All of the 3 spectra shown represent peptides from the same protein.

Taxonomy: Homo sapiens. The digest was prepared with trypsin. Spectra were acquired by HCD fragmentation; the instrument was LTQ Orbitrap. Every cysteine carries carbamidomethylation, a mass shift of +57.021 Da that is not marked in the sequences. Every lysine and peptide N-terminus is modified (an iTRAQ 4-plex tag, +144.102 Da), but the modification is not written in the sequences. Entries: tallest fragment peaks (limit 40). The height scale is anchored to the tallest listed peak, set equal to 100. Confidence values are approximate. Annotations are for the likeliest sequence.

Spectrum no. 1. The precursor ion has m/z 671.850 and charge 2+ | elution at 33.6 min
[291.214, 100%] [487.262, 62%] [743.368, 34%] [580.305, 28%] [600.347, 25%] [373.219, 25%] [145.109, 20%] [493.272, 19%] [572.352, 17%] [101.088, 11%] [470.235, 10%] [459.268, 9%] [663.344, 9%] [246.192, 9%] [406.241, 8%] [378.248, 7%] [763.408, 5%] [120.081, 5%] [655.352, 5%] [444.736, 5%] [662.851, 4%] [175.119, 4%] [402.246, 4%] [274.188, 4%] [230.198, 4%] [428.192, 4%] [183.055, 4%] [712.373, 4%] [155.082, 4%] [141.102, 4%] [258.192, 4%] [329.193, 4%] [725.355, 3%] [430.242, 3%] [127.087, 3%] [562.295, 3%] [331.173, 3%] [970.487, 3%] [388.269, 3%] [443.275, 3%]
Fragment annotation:
291.214 → y1+
487.262 → b3+
743.368 → y5+
580.305 → y4+
600.347 → b4+
373.219 → b2+
145.109 → whole tag
493.272 → y3+
572.352 → a4+
470.235 → b3-NH3+
459.268 → a3+
663.344 → p-NH3++
406.241 → y2+
763.408 → b5+
662.851 → p-H2O++
274.188 → y1-NH3+
230.198 → a1+
258.192 → b1+
725.355 → y5-H2O+
562.295 → y4-H2O+
970.487 → y7+
Suggested sequence: LDNIYSSDK
Probability correct: 90%

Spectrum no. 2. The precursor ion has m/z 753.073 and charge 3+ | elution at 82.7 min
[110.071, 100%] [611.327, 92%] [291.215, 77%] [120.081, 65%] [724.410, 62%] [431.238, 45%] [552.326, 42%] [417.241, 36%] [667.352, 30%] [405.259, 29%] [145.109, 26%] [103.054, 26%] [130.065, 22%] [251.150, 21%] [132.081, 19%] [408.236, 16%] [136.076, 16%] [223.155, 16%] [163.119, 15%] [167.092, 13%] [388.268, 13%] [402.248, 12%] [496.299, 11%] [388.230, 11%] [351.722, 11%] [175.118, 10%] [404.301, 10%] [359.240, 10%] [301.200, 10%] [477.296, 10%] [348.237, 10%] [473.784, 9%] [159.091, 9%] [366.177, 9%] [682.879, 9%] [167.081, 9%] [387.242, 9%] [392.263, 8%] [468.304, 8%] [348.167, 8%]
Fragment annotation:
110.071 → immonium H
611.327 → b4+
291.215 → y1+
120.081 → immonium F
724.410 → b5+
431.238 → b6++
552.326 → y3+
667.352 → y4+
405.259 → y2+
145.109 → whole tag
251.150 → internal-IH
223.155 → internal-IH-CO
496.299 → b3+
388.230 → y2-NH3+
359.240 → b2+
366.177 → internal-IHD
468.304 → a3+
Suggested sequence: TIHDLHLFIENIDFNK
Probability correct: 99%

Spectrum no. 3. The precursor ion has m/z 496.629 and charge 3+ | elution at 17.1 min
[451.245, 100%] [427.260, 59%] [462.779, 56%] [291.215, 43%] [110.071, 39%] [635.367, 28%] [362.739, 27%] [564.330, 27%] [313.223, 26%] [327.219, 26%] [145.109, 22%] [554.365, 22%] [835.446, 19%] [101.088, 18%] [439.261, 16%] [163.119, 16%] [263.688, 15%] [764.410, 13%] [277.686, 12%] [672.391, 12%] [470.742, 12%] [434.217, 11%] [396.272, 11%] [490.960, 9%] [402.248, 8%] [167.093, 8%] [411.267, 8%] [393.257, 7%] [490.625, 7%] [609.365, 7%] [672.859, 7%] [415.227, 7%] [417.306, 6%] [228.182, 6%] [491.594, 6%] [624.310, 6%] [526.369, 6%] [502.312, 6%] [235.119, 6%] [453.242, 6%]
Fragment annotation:
451.245 → y2+
427.260 → b5++
462.779 → b6++
291.215 → y1+
110.071 → immonium H
635.367 → y4+
362.739 → b4++
564.330 → y3+
327.219 → b3++
145.109 → whole tag
554.365 → b2+
835.446 → y6+
764.410 → y5+
277.686 → b2++
434.217 → y2-NH3+
490.960 → p-H2O+++ isotope
490.625 → p-H2O+++
417.306 → b1+
526.369 → a2+
Suggested sequence: KHVAEAICK
Probability correct: 99%

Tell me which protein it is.
Apolipoprotein B-100 (APOB, P04114).